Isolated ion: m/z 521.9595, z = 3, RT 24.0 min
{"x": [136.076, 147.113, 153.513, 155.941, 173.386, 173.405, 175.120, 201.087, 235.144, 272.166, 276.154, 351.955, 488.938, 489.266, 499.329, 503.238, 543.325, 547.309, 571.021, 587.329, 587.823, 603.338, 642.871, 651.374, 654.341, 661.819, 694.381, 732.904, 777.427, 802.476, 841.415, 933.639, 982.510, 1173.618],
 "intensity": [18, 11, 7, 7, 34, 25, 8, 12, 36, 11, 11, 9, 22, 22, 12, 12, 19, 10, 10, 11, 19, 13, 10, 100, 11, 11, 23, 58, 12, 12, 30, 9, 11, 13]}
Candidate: VYKEQ[+0.9840]IAKLDVEK
Assignment confidence: probable
Runners-up: none
PTMs: deamidation on Q5; Elemental formula: C71H118N16O23; Calculated mass: 1562.8556 Da; Intensity explained: 49%; Bond coverage: 7 of 12; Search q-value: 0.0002; Organism: Ferrimicrobium acidiphilum
Fragment ions:
| m/z | ion |
|---|---|
| 147.113 | y1+ |
| 276.154 | y2+ |
| 603.338 | y5+ |
| 802.476 | y7+ |
| 1173.618 | y10+ |
| 587.329 | y10++ |
| 651.374 | y11++ |
| 732.904 | y12++ |
| 488.938 | y12+++ |
| 642.871 | y11-NH3++ |
| 235.144 | a2+ |
| 136.076 | Imm-Y |

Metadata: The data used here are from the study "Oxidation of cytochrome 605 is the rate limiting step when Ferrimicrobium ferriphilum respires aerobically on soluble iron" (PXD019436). Sample source (organism): Ferrimicrobium acidiphilum DSM 19497. Sample details: run type: fraction series; strain: DSM 19497; material: cells; fraction: basic reverse phase fraction 06. Enzyme used for proteolysis: trypsin. For these measurements the instrument was Orbitrap Fusion and fragmentation was done by HCD.